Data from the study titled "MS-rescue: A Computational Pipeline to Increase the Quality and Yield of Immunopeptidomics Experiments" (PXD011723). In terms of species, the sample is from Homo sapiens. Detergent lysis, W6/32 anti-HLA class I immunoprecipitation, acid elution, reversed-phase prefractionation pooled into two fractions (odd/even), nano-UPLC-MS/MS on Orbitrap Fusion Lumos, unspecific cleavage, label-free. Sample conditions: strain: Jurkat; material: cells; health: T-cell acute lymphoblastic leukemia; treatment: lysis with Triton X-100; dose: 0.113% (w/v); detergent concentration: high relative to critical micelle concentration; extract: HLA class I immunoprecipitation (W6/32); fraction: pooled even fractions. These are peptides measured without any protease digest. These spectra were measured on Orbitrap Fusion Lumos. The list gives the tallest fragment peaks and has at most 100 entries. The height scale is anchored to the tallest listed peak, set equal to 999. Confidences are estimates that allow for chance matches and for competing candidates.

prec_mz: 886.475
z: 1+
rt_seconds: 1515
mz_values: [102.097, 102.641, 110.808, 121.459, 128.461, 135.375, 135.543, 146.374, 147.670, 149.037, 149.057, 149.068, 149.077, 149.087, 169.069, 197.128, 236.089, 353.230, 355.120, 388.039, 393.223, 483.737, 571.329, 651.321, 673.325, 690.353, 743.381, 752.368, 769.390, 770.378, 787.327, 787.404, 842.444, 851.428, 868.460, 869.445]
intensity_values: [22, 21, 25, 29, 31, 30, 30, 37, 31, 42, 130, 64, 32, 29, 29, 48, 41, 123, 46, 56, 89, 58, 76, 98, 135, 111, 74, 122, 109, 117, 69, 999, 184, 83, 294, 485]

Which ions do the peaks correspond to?
| m/z | ion |
|---|---|
| 690.353 | y7 |
| 787.404 | y8 +P |
| 197.128 | b2 +VP |
| 353.230 | b3 +R |
| 769.390 | b8 |
| 673.325 | y7-NH3 |
| 770.378 | y8-NH3 |
| 393.223 | b4-NH3 |
| 651.321 | b7-NH3 |
| 752.368 | b8-NH3 |
| 868.460 | p-H2O |
| 869.445 | p-NH3 |

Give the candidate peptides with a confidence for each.
1. VPRGSGNTV [secure, 98%]

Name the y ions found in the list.
y7 and y8.

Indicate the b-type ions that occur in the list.
b2, b3 and b8.

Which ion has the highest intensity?
m/z 787.404: y8, the last 8 residues (PRGSGNTV), charge 1+.